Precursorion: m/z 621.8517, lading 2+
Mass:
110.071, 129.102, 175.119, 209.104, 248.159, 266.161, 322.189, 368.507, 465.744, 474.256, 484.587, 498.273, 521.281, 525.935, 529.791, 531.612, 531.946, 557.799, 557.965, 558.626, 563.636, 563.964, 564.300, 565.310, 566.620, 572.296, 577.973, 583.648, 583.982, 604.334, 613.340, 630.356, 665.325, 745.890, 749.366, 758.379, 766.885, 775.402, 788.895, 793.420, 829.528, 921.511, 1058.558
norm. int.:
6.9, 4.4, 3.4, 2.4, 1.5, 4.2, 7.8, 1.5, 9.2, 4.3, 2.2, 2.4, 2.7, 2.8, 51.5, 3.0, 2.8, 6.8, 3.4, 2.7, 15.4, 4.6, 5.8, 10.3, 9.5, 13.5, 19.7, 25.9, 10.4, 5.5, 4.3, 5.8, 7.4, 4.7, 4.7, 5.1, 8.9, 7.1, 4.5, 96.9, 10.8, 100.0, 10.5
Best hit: LAHKYRPETK
How sure: secure, 99%
Calculated mass: 1241.6881 Da | Precursor error: +0.6 ppm | Matched intensity: 62% | Bond coverage: 7 of 9 | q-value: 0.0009 | Protein: Large ribosomal subunit protein eL8 (Rpl7a, P12970) | Protein's organism: Mus musculus
Labelled peaks:
921.511 y7
793.420 y6
529.791 y8++
1058.558 y8
565.310 y9++
322.189 b3
775.402 y6-H2O
110.071 H immonium
630.356 y5
129.102 y1-H2O
474.256 y4
613.340 b5
266.161 int(HK)
521.281 y8-NH3++
498.273 b8++
209.104 int(AH)
248.159 y2

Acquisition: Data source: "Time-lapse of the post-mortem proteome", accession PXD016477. The sample is from Mus musculus. Sample details: strain: CBB6F1; material: mandible (dentary); genotype: wild type; treatment: post-mortem at 21 °C; time: 24 h post-mortem. The proteins were cleaved with trypsin. Instrument used: Q Exactive.